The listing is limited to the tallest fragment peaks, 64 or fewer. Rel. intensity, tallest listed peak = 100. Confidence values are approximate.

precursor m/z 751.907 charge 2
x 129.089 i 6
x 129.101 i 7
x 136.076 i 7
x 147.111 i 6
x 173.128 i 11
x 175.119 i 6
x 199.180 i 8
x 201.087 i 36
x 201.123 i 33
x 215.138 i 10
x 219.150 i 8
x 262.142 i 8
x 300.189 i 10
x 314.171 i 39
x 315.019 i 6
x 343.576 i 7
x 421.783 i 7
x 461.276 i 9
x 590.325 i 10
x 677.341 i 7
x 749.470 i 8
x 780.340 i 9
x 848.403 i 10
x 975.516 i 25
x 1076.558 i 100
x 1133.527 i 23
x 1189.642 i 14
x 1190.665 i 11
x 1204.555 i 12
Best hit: EALITGQSIEGVSAK - 99%
Modified residues: none; Molecular formula: C64H111N17O24; Calculated mass: 1501.7988 Da; Intensity explained: 64%; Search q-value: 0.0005
Identified fragments: {"147.111": "y_1", "461.276": "y_5", "590.325": "y_6", "975.516": "y_10", "1076.558": "y_11", "1189.642": "y_12", "201.087": "b_2", "314.171": "b_3", "129.101": "y_1-H2O", "201.123": "y_2-NH3", "215.138": "internal IT"}

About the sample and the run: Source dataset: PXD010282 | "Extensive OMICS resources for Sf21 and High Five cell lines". The study covers Spodoptera frugiperda and Trichoplusia ni. The sample: strain: High Five; material: cells; extract: tryptic peptides, high pH reversed-phase prefractionated; method: MaxQuant Andromeda peak list, HCD FTMS. Protein digestion was performed with trypsin. Note that fragments of known charge are reported as if singly charged.